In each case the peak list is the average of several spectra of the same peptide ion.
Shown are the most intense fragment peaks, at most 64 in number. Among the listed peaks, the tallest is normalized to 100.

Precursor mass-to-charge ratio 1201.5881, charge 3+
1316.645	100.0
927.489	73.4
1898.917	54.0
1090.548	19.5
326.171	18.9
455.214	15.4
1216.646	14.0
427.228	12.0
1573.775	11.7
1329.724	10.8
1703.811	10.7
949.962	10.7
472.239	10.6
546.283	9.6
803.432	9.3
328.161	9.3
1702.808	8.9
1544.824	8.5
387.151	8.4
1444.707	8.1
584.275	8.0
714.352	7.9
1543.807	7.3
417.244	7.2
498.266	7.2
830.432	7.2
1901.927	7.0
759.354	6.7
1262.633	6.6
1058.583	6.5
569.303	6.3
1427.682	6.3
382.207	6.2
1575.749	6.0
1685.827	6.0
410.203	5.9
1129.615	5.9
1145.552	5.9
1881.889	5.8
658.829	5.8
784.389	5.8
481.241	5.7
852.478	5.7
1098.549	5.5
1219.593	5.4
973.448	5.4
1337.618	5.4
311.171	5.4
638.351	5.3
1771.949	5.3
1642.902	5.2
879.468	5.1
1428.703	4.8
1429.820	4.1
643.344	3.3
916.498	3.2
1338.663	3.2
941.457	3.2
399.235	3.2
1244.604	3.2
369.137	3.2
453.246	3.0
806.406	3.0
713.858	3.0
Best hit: GGVNVAAGTGISN[+0.9840]YIN[+0.9840]TIPVEEQPEYPGNLELER
Confidence: very high
Not ruled out: none
Formula: C157H244N40O57
Intensity explained: 72%
Cleavages seen: 16 of 33
Protein match: Pyruvate dehydrogenase E1 component (aceE, P0AFG8)
Protein positions: 47-80
Taxon: Escherichia coli
Identified fragments: 326.171 = PVE internal, 328.161 = b4, 369.137 = EEQ-H2O internal, 382.207 = PGNL internal, 387.151 = EEQ internal, 399.235 = y3-H2O, 410.203 = b5-NH3, 417.244 = y3, 427.228 = b5, 455.214 = PVEE internal, 481.241 = b6-NH3, 498.266 = b6, 546.283 = y4, 569.303 = b7, 658.829 = y11(2+), 713.858 = y12-H2O(2+), 714.352 = y12-NH3(2+), 784.389 = b10, 830.432 = y7, 879.468 = b11-H2O, 927.489 = y8, 941.457 = y16-NH3(2+), 949.962 = y16(2+), 1090.548 = y9, 1219.593 = y10, 1244.604 = b14-H2O, 1316.645 = y11, 1427.682 = y12-NH3, 1428.703 = y12-NH3 isotope, 1444.707 = y12, 1573.775 = y13, 1702.808 = y14, 1703.811 = y14 isotope, 1881.889 = y16-NH3, 1898.917 = y16

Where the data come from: Material from Escherichia coli was analysed. The spectra were recorded with HCD fragmentation.